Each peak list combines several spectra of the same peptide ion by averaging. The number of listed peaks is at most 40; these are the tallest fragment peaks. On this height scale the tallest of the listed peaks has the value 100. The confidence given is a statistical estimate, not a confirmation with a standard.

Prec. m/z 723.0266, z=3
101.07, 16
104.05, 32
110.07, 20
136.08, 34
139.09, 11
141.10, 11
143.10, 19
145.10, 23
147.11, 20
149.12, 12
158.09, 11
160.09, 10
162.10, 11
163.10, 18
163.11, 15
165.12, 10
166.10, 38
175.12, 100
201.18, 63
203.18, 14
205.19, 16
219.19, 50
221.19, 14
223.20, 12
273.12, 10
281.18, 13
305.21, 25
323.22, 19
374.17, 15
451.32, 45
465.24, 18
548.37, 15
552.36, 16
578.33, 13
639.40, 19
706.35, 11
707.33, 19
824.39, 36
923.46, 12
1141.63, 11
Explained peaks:
m/z 101.07: imm Q
m/z 104.05: imm M
m/z 305.21: tag ion
m/z 451.32: y1
m/z 465.24: b1
m/z 552.36: y2
m/z 578.33: b2
m/z 639.40: y3
m/z 824.39: b4
m/z 923.46: b5
Suggested sequence: (+304.21)-C(+57.02)LMDVSGSMDQSTK(+304.21)
Assignment confidence: 99%
Theoretical neutral mass: 2166.0580 Da
Share of listed intensity explained: 27%
Backbone bonds with an ion: 7 of 13
Stretches of unproven order: M3-D4, S6-Q11

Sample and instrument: Taxonomy: Escherichia coli. Tandem mass spectra were obtained by HCD.